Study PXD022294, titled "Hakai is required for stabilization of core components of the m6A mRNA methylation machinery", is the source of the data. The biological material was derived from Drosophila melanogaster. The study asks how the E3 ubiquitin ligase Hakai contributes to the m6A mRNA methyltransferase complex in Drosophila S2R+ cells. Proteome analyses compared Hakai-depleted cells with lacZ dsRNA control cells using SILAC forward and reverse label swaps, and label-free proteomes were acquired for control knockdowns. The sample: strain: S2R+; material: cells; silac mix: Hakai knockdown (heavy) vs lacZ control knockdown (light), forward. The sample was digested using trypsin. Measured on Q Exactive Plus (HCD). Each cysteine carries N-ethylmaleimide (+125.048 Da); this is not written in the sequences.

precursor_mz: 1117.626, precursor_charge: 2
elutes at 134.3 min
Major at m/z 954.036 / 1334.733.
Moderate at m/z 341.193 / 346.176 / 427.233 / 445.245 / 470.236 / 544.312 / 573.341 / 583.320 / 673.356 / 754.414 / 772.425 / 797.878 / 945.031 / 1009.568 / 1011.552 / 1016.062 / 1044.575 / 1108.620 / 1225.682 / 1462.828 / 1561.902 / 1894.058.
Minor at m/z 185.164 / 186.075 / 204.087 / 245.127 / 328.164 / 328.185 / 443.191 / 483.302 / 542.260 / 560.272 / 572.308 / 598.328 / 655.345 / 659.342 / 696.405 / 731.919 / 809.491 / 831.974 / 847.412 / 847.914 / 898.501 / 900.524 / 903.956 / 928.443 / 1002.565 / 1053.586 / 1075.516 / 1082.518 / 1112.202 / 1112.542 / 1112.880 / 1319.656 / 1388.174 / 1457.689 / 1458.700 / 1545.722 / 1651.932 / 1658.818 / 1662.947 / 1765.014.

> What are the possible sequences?
VIDPFTVKPLDAELIIEHGK, high

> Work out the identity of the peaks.
a2 = 185.16 | int PF = 245.13 | int PFT-H2O = 328.16 | b3 = 328.19 | y3 = 341.19 | int PFT = 346.18 | int PFTV = 445.25 | y4 = 470.24 | a5 = 544.31 | b5 = 572.31 | int PFTVK = 573.34 | y5 = 583.32 | b6-H2O = 655.35 | b6 = 673.36 | y6 = 696.41 | y13++ = 731.92 | b7-H2O = 754.41 | b7 = 772.43 | y7 = 809.49 | y15++ = 831.97 | b8 = 900.52 | y17-H2O++ = 945.03 | y17++ = 954.04 | y9 = 1009.57 | y18++ = 1011.55 | b18++ = 1016.06 | b19++ = 1044.58 | p-H2O++ = 1108.62 | b11 = 1225.68 | y12 = 1334.73 | y13 = 1462.83 | y14 = 1561.90 | b15 = 1651.93 | y15 = 1662.95 | b16 = 1765.01 | b17 = 1894.06

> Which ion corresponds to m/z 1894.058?
Ion: b17. m/z: 1894.058. Corresponds to the first 17 residues (VIDPFTVKPLDAELIIE), charge 1+.